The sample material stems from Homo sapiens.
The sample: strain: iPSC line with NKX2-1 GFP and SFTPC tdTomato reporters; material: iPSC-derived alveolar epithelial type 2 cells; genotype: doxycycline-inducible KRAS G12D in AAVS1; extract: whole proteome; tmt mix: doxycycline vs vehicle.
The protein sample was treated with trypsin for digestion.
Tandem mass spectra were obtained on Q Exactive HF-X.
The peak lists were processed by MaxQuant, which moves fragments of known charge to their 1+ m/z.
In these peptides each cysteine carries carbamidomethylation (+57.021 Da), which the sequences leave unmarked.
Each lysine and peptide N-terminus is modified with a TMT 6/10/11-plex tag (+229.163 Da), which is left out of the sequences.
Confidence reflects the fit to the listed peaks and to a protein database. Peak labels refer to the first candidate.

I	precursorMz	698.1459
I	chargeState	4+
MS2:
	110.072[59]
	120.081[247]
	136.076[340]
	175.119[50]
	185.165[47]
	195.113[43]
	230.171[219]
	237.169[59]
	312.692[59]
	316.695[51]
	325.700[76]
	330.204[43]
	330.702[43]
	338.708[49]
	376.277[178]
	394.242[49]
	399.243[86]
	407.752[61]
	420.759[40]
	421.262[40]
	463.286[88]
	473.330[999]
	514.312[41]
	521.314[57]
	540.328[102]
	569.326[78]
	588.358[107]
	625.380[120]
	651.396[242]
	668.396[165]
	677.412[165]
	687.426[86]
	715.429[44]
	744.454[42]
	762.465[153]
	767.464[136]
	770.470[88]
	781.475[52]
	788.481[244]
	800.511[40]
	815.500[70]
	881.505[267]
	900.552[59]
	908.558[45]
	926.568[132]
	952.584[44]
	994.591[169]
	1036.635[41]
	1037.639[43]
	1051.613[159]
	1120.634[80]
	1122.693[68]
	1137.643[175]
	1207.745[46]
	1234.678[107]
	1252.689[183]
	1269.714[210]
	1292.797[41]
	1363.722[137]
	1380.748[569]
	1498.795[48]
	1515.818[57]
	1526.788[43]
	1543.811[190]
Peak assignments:
mz,ion
376.277,y(1) +K
473.330,y(2) +P
237.169,y(2)²⁺
588.358,y(3) +D
687.426,y(4) +V
800.511,y(5) +I
569.326,b(3) +TTH
668.396,b(4) +V
767.464,b(5) +V
881.505,b(6) +N
994.591,b(7) +L
1051.613,b(8) +G
1252.689,b(10) +SN
1380.748,b(11) +Q
1543.811,b(12) +Y
1120.634,b(9)-H2O
1234.678,b(10)-H2O
1363.722,b(11)-NH3
1526.788,b(12)-NH3
1515.818,a(12)
110.072,immonium H
120.081,immonium F
136.076,immonium Y
230.171,tag ion
Best hit: TTHVVNLGSNQYLFSVIVDPK - 99%
Mods: only the fixed ones
Explained intensity: 59%
Protein: NudC domain-containing protein 1 (NUDCD1, Q96RS6)
Residues: 430-450
Species: Homo sapiens
Measured neutral mass: 2788.554 Da